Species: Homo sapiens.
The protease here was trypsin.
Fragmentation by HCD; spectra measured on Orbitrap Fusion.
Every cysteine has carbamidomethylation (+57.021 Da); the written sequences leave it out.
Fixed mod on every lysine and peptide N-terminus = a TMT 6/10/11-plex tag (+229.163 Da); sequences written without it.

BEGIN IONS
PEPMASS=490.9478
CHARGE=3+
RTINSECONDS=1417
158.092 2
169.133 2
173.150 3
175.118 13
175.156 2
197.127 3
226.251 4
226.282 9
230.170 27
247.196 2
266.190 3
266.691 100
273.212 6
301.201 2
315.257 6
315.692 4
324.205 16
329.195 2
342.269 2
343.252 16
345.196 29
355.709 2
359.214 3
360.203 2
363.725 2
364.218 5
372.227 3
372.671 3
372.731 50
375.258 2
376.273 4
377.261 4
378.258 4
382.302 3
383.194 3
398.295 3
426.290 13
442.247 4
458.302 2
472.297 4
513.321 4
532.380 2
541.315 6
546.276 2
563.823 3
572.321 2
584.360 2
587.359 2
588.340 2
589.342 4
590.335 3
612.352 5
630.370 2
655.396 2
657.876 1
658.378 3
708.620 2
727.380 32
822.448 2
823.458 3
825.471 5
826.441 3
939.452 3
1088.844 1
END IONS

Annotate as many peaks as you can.
ion	m/z
y(1)-NH3	158.092
int(PV-CO)	169.133
y(1)	175.118
int(PV)	197.127
intact tag	230.170
y(2)²⁺	266.691
y(3)-NH3²⁺	315.692
y(3)²⁺	324.205
b(1)	345.196
y(4)-NH3²⁺	364.218
y(4)²⁺	372.731
int(PVAD)	383.194
b(2)	442.247
a(3)	513.321
y(2)	532.380
b(3)	541.315
y(8)²⁺	563.823
a(4)	584.360
b(4)	612.352
y(3)-NH3	630.370
b(5)	727.380
b(7)	939.452

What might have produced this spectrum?
DPVADPN(deam)KR, high, 99%

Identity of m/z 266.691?
m/z: 266.691 | Ion: y(2)²⁺ | Description: the last 2 residues (KR), charge 2+